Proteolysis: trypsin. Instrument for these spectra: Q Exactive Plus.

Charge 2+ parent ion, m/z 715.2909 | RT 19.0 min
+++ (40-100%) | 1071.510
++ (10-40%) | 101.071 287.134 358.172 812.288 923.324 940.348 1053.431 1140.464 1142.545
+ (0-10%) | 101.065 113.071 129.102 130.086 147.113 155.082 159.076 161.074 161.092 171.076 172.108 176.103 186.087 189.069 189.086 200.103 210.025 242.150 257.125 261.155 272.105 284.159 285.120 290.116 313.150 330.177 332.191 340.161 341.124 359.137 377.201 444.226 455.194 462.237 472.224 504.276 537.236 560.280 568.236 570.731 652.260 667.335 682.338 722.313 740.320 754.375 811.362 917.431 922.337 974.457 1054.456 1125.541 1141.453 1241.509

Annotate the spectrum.
* 147.113 = y1 +K
* 377.201 = y3 +TE
* 537.236 = y4 +C(cam)
* 652.260 = y5 +D
* 812.288 = y6 +C(cam)
* 940.348 = y7 +Q
* 1053.431 = y8 +L
* 1140.464 = y9 +S
* 570.731 = y9 2+
* 1241.509 = y10 +T
* 189.069 = b2 +GM
* 290.116 = b3 +T
* 129.102 = y1-H2O
* 130.086 = y1-NH3
* 922.337 = y7-H2O
* 923.324 = y7-NH3
* 272.105 = b3-H2O
* 359.137 = b4-H2O
* 472.224 = b5-H2O
* 161.074 = a2
* 101.071 = imm Q

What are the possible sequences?
GMTSLQC(cam)DC(cam)TEK, 0.99

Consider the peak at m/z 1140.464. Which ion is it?
What appears at m/z 1140.464 is y9, namely the last 9 residues (SLQCDCTEK), charge 1+.

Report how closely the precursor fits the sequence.
Compared with the calculated m/z (715.2914), the error amounts to -0.8 ppm.

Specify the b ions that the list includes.
b2 and b3.